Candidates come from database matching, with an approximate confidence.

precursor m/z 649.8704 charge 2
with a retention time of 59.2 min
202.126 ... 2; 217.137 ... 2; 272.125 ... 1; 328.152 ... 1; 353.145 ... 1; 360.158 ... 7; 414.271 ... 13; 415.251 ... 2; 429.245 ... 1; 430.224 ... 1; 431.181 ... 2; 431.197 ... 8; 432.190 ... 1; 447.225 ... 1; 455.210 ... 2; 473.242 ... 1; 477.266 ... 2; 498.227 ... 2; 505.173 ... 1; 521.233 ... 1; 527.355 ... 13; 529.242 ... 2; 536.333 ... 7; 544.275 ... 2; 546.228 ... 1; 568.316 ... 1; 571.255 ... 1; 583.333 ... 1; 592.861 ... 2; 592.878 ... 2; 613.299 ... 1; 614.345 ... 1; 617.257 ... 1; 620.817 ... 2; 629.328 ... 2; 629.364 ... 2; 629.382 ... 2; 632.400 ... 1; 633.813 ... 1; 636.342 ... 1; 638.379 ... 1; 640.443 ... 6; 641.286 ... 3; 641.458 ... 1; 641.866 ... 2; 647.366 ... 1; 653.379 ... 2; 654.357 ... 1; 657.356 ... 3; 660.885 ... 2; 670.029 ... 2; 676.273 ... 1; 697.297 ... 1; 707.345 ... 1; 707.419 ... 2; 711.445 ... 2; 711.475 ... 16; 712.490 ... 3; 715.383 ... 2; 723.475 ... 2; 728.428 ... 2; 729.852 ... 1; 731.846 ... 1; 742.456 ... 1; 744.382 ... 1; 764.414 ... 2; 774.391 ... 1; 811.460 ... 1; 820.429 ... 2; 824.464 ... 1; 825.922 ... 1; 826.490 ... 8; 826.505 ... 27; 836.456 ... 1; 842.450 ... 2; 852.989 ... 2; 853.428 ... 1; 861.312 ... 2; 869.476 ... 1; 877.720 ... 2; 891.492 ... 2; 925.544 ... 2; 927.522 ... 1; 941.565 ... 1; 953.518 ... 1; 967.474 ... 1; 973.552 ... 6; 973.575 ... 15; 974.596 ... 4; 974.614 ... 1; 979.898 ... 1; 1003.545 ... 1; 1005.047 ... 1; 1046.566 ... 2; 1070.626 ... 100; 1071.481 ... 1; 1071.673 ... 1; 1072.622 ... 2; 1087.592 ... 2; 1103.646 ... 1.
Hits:
1. DLPFN(deam)AILPVAK (99%)
Modified residues: deamidation on N5; Chemical formula: C62H99N13O17; Calculated monoisotopic mass: 1297.7282 Da; Error: -1.5 ppm; Bond coverage: 7 of 11; Taxon: Chryseobacterium nematophagum; Neutral mass: 1297.726 Da; Order not fixed by the main ion series: D1-L2, P9-K12
Fragment assignments:
- 1070.626: y10
- 826.505: y8
- 711.475: y7
- 973.575: y9
- 527.355: y5
- 414.271: y4
- 431.197: PFN(deam)A internal
- 360.158: PFN(deam) internal
- 640.443: y6
- 641.286: b6-H2O
- 544.275: PFN(deam)AI internal
- 473.242: b4
- 447.225: FN(deam)AI internal

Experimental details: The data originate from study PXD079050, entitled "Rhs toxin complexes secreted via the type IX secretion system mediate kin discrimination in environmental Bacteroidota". Species: Chryseobacterium nematophagum. The sample: material: culture supernatant (secreted proteins); genotype: wild type; time: overnight culture; extract: TCA precipitation. Proteolysis was carried out with trypsin. Spectra were acquired on timsTOF HT.